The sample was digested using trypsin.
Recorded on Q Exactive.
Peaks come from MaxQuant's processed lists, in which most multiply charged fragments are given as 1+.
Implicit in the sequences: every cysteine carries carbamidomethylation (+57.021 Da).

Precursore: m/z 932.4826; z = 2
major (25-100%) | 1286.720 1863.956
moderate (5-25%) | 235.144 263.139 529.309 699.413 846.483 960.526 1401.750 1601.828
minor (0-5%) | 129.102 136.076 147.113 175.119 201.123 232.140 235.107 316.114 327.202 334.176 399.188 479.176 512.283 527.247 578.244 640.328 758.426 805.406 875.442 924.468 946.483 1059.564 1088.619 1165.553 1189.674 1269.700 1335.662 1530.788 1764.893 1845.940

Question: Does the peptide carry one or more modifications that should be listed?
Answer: No modifications to list.

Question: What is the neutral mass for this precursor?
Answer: 1862.951 Da, calculated as (m/z − 1.00728) × 2.

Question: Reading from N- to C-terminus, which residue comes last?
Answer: Arginine [R].

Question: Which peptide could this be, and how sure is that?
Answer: VYAEDPTKNFGLPSIGR (firm, 99%)

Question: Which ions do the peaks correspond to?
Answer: imm. Y (136.08), y1 (175.12), internal SI (201.12), y2 (232.14), internal YA (235.11), a2 (235.14), b2 (263.14), internal AED (316.11), internal PTK (327.20), b3 (334.18), internal YAED (479.18), y5-NH3 (512.28), y5 (529.31), b5 (578.24), y7 (699.41), y8 (846.48), y9 (960.53), y10 (1088.62), b10 (1165.55), y11 (1189.67), y12-NH3 (1269.70), y12 (1286.72), b12 (1335.66), y13 (1401.75), y14 (1530.79), y15 (1601.83), y16 (1764.89), parent (1863.96)

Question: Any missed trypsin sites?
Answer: missed=1; after K8.

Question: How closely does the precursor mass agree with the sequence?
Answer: Since the calculated m/z is 932.4836, the error works out to -1.1 ppm.